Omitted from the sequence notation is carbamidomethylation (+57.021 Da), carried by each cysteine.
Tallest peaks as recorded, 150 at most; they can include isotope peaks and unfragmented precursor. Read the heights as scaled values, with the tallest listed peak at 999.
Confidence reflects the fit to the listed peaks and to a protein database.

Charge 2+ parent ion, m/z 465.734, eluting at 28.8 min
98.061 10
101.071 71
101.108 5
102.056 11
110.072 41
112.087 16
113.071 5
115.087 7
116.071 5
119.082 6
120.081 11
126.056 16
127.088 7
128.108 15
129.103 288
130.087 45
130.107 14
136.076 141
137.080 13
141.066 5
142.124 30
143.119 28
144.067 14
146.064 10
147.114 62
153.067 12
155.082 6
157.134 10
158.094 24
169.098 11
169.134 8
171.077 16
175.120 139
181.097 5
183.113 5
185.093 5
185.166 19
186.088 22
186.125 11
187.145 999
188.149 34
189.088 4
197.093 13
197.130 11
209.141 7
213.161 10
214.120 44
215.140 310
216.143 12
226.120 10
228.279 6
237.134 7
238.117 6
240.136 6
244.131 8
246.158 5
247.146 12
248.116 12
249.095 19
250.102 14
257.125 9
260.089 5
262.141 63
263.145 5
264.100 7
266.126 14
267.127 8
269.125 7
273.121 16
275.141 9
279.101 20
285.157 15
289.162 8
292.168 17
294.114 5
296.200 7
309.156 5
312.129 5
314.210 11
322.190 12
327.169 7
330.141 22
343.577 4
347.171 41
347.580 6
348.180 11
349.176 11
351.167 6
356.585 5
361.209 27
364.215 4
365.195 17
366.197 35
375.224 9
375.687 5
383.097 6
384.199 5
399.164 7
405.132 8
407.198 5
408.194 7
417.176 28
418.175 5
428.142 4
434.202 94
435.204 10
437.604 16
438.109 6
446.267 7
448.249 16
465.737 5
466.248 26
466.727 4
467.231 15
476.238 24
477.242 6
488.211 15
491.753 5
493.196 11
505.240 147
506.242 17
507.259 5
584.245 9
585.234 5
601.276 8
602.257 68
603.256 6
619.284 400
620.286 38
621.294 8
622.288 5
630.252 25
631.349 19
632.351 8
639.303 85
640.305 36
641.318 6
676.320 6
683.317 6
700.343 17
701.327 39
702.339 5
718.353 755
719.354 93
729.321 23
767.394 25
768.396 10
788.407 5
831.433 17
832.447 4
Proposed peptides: {"YKYDVDK": "90%"}
Molecular formula: C43H63N9O14 | Calculated monoisotopic mass: 929.4494 Da | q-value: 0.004 | Observed mass: 929.453 Da | Order not fixed by the main ion series: none
Annotated peaks:
m/z 101.11: immonium K
m/z 129.10: y1-H2O
m/z 130.09: y1-NH3
m/z 130.11: y1-H2O 13C
m/z 136.08: immonium Y
m/z 137.08: immonium Y 13C
m/z 147.11: y1
m/z 244.13: y2-H2O
m/z 262.14: y2
m/z 263.15: y2 13C
m/z 275.14: b2-NH3
m/z 292.17: b2
m/z 361.21: y3
m/z 375.69: y6-NH3^2
m/z 384.20: y6^2
m/z 465.74: precursor^2
m/z 476.24: y4
m/z 477.24: y4 13C
m/z 639.30: y5
m/z 640.31: y5 13C
m/z 767.39: y6
m/z 768.40: y6 13C

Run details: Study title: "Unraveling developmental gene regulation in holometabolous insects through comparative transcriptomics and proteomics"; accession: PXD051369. Origin (species): Bombyx mori. Experimental condition: material: whole animal; time: egg, freshly laid (white); stage: egg. Digestion enzyme: trypsin. Instrument = Orbitrap Exploris 480; fragmentation = HCD.